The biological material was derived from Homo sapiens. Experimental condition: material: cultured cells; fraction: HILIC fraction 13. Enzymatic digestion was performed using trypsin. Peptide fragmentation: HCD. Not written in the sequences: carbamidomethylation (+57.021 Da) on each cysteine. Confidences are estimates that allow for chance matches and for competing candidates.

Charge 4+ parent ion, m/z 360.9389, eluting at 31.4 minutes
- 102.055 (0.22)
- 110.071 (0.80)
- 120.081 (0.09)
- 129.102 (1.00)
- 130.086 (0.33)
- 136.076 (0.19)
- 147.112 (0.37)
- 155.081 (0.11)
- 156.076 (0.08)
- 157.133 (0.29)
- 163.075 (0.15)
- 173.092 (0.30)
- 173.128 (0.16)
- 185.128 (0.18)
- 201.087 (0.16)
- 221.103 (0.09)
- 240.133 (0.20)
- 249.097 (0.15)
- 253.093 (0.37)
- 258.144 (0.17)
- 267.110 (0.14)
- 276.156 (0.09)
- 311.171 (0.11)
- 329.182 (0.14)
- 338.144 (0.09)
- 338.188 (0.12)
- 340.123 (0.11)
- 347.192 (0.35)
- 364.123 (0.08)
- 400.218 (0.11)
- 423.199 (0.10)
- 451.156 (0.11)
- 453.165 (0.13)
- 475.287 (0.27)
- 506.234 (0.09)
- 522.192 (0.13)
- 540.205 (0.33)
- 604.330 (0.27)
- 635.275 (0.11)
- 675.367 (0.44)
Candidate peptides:
1) AEHDSILAEKAEK | 0.99
Formula: C61H101N17O23
Theoretical neutral mass: 1439.7256 Da
Intensity explained: 81%
Protein: Threonine--tRNA ligase 1, cytoplasmic (TARS1, P26639)
Residues: 66-78
Order not shown by the fragments: A1-E2, D4-S5
Peak labels:
* 102.055 = imm E
* 110.071 = imm H
* 129.102 = y1-H2O
* 130.086 = y1-NH3
* 147.112 = y1
* 157.133 = int(LA-CO)
* 173.092 = a2
* 185.128 = int(LA)
* 201.087 = b2
* 249.097 = int(EH-H2O)
* 253.093 = int(HD)
* 258.144 = y2-H2O
* 267.110 = int(EH)
* 276.156 = y2
* 329.182 = y3-H2O
* 338.144 = b3
* 338.188 = y6 2+
* 340.123 = int(HDS)
* 347.192 = y3
* 400.218 = int(AEKA)
* 475.287 = y4
* 522.192 = b5-H2O
* 540.205 = b5
* 604.330 = y5
* 635.275 = b6-H2O
* 675.367 = y6